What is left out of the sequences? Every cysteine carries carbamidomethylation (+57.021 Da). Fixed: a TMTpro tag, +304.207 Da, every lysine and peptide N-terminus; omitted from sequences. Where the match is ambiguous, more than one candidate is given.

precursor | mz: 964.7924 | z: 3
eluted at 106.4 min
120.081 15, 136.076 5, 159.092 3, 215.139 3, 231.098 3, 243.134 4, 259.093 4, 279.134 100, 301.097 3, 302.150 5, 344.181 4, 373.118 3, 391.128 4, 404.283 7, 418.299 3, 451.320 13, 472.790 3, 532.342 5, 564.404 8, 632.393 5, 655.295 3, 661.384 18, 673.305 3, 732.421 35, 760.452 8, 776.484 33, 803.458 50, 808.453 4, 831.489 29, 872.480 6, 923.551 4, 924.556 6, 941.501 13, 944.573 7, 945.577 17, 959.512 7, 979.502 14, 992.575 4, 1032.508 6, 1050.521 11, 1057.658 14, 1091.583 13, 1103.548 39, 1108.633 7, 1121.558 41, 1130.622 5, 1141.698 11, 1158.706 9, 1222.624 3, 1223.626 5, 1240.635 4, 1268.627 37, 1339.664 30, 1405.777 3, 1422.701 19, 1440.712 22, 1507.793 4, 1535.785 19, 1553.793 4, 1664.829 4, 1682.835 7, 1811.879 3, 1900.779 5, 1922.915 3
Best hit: VQEAACSAFATLEEEACTELVPY
Est. probability: 0.99
Formula: C119[13C]7H195N27[15N]2O44S2
Calculated mass: 2891.3530 Da
Precursor error: +0.8 ppm
Intensity explained: 65%
Cleavages seen: 14 of 22
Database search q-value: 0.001
Ions assigned: {"immonium F": 120.081, "immonium Y": 136.076, "TL internal": 215.139, "TE internal": 231.098, "LE internal": 243.134, "EE internal": 259.093, "y2": 279.134, "TLE internal": 344.181, "CTE-H2O internal": 373.118, "CTE internal": 391.128, "b1": 404.283, "b2": 532.342, "b3": 661.384, "b4": 732.421, "b5": 803.458, "b7-H2O": 1032.508, "b7": 1050.521, "b8-H2O": 1103.548, "b8": 1121.558, "a9": 1240.635, "b9": 1268.627, "b10": 1339.664, "b11-H2O": 1422.701, "b11": 1440.712, "b12-H2O": 1535.785, "b12": 1553.793, "b13-H2O": 1664.829, "b13": 1682.835, "b14": 1811.879, "b15-H2O": 1922.915}

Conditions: The specimen is from Rattus norvegicus. The sample: material: hippocampus; time: young adult (8 weeks old at start); tmt mix: ethanol gavage and water gavage rats; fraction: 14. Protein digestion was performed with trypsin. Data were collected on Q Exactive HF.